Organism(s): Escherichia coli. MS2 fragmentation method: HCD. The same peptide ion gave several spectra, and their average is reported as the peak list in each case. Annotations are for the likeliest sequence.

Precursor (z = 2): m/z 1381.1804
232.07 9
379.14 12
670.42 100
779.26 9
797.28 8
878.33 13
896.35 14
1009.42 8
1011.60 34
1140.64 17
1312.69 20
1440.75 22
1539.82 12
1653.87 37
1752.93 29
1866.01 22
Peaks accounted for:
mz,ion
670.42,y6
1011.60,y9 +PMI
1140.64,y10 +E
1312.69,y12 +GD
1440.75,y13 +Q
1539.82,y14 +V
1653.87,y15 +N
1752.93,y16 +V
1866.01,y17 +I
232.07,b2 +C[Carbamidomethyl]A
379.14,b3 +F
797.28,b7
896.35,b8 +V
1009.42,b9 +I
779.26,b7-H2O
878.33,b8-H2O
Peptide matches:
1) C[Carbamidomethyl]AFSDDTVIVNVQGDEPMIPATIIR | 0.99
Mods: carbamidomethylation on C1 | Molecular formula: C119H193N31O40S2 | Bonds covered: 12 of 24 | Species: Escherichia coli | Order not fixed by the main ion series: C1-A2, S4-T7, G14-D15, P17-I19, P20-R25